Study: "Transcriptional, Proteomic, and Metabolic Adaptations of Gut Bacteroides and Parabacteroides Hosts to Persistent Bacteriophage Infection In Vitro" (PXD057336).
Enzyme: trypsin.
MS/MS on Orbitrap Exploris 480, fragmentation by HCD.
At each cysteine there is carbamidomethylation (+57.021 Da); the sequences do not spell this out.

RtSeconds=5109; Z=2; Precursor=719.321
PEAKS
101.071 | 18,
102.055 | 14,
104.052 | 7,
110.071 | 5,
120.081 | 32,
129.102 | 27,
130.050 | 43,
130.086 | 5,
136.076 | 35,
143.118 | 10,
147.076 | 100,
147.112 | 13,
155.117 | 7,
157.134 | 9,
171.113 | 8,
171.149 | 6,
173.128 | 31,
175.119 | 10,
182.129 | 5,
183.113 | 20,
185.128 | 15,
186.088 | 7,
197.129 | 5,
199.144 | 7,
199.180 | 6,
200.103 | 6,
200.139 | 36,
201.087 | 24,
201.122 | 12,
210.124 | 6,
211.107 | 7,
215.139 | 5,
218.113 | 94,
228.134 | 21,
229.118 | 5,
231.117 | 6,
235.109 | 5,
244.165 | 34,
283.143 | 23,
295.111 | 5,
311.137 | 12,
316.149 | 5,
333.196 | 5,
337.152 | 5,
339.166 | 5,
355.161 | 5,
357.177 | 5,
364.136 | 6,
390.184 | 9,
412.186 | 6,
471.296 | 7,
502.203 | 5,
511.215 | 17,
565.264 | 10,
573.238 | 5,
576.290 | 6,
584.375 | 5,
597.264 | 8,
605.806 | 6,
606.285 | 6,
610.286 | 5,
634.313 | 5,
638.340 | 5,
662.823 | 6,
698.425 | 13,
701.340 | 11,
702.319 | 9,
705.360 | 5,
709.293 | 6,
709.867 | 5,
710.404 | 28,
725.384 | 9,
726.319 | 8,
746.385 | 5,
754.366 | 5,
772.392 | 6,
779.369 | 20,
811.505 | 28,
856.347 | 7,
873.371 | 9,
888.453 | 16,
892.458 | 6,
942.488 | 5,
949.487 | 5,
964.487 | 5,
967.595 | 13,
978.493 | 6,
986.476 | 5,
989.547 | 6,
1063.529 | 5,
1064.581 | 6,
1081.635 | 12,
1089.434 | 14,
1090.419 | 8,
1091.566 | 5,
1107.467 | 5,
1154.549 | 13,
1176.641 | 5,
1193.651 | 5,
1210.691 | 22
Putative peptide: YFTNAEFM(+15.99)SIAQ 0.99
Formula: C65H92N14O21S; Calculated monoisotopic mass: 1436.6282 Da; Bonds covered: 7 of 11; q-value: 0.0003; Residues the ladder does not order: Y1-F2, N4-A5, M8-I10
Explained peaks: 101.071 [imm. Q]; 102.055 [imm. E]; 104.052 [imm. M]; 120.081 [imm. F]; 130.050 [y1-NH3]; 136.076 [imm. Y]; 147.076 [y1]; 200.103 [y2-H2O]; 201.087 [y2-NH3]; 218.113 [y2]; 283.143 [a2]; 311.137 [b2]; 412.186 [b3]; 565.264 [y5]; 597.264 [b5]; 709.293 [b6-NH3]; 726.319 [b6]; 856.347 [b7-NH3]; 873.371 [b7]; 1089.434 [b9-H2O]; 1090.419 [b9-NH3]